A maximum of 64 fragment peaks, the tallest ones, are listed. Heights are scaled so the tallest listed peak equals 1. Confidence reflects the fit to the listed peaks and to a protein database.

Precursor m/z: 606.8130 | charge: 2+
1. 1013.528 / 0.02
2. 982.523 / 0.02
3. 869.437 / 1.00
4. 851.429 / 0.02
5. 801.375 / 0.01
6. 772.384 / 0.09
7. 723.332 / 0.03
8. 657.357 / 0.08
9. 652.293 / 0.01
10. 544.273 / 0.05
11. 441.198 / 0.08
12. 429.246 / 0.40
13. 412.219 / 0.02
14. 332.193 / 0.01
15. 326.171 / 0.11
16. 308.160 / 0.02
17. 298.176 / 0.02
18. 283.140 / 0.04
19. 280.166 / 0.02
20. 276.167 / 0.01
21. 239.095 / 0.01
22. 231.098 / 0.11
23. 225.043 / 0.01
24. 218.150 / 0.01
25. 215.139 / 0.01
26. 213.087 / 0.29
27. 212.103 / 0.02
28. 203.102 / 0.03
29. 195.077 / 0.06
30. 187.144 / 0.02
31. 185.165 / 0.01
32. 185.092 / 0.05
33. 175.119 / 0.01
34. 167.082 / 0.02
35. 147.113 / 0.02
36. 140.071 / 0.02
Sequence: ETIPDIDPNAK - 90%
Chemical formula: C52H85N13O20; Precursor mass error: +6.6 ppm; Explained intensity: 89%; Protein's organism: Mus musculus; Residues whose order the peaks leave open: E1-T2
Ion assignments: [(869.437, "y8"), (429.246, "y4"), (213.087, "b2-H2O"), (231.098, "b2"), (326.171, "b3-H2O"), (772.384, "y7"), (441.198, "internal-PDID"), (657.357, "y6"), (544.273, "y5"), (283.140, "internal-PNA"), (203.102, "a2"), (982.523, "y9"), (412.219, "y4-NH3"), (212.103, "internal-PN"), (187.144, "internal-TI-CO"), (851.429, "y8-H2O"), (147.113, "y1"), (332.193, "y3"), (218.150, "y2"), (652.293, "internal-PDIDPN"), (215.139, "internal-TI")]

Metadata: Taxon: Mus musculus. Conditions of this sample: material: RNA pull-down eluate from differentiated neuronal cell lysate; extract: desthiobiotinylated RNA affinity purification. The proteins had been digested by trypsin. The peptides were measured on Q Exactive HF. The peak lists were processed by MaxQuant, which moves fragments of known charge to their 1+ m/z.